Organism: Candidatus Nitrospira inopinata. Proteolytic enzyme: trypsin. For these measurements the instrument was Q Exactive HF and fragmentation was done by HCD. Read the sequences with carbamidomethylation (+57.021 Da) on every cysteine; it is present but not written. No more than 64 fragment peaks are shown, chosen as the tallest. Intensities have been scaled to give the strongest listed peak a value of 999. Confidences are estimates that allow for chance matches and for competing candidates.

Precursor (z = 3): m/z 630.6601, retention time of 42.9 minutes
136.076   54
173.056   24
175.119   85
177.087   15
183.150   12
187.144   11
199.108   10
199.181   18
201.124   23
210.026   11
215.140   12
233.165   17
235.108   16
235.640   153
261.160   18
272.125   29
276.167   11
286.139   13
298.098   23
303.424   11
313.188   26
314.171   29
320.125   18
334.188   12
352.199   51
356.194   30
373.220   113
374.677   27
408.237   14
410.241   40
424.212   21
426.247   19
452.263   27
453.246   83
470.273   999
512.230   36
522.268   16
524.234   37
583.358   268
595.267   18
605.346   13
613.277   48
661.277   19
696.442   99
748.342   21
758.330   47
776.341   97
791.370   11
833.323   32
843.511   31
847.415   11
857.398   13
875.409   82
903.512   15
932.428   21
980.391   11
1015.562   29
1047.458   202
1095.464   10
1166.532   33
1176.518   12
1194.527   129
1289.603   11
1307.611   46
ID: TIHCTYVGDFLIPPTR (prob. 99%)
Mods: only the fixed ones | Calculated monoisotopic mass: 1888.9506 Da | Mass error: +4.2 ppm | Explained intensity: 88% | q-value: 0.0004 | Source protein: Uncharacterized protein (NITINOP_0475, A0A0S4KT03) | Residues: 13-28 | Taxon: Candidatus Nitrospira | Stretches of unproven order: T1-I2
Interpreted peaks: 175.119 y1 | 276.167 y2 | 373.220 y3 | 470.273 y4 | 235.640 y4^2 | 583.358 y5 | 696.442 y6 | 843.511 y7 | 1015.562 y9 | 215.140 b2 | 352.199 b3 | 512.230 b4 | 613.277 b5 | 776.341 b6 | 875.409 b7 | 932.428 b8 | 1047.458 b9 | 524.234 b9^2 | 1194.527 b10 | 1307.611 b11 | 356.194 y3-NH3 | 452.263 y4-H2O | 453.246 y4-NH3 | 334.188 b3-H2O | 595.267 b5-H2O | 758.330 b6-H2O | 857.398 b7-H2O | 1176.518 b10-H2O | 1289.603 b11-H2O | 187.144 a2 | 748.342 a6 | 847.415 a7 | 1166.532 a10 | 173.056 internal GD | 199.108 internal PT | 233.165 internal FL-CO | 261.160 internal FL | 272.125 internal VGD | 298.098 internal HC | 320.125 internal GDF | 136.076 immonium Y